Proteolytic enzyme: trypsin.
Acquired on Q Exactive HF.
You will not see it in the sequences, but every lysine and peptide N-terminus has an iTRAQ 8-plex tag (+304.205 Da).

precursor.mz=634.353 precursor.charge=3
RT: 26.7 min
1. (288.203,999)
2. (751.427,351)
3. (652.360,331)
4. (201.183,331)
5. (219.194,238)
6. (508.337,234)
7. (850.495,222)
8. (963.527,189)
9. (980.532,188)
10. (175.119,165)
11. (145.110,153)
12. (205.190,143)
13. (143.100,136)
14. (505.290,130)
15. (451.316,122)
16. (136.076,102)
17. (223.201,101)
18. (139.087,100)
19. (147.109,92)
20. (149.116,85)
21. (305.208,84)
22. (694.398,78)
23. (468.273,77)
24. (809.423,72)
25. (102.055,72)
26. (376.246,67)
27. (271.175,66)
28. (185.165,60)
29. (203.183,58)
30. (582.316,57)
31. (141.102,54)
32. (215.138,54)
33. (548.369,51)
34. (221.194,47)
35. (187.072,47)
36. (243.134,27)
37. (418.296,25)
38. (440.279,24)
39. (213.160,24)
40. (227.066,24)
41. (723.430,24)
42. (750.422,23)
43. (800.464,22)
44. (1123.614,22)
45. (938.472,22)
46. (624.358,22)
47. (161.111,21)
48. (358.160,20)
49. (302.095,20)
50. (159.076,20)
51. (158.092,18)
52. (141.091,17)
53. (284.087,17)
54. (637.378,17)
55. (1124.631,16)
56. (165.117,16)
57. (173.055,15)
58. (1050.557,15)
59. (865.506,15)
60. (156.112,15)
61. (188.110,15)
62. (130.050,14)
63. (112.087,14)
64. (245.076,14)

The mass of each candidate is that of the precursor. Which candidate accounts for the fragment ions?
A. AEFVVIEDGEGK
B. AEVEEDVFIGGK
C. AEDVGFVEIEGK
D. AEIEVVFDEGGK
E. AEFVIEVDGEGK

Candidate A. Ion types: b and y; matched: 11 for A, 4 for B, 5 for C, 6 for D and 9 for E.

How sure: very strong
Ions assigned:
y1	451.32
y2	508.34
y3	637.38
y4	694.40
y5	809.42
y6	938.47
b1	376.25
b2	505.29
b3	652.36
b4	751.43
b5	850.50
a3	624.36
a4	723.43
internal-EDG-H2O	284.09
internal-EDG	302.10
internal-IED	358.16
immonium E	102.06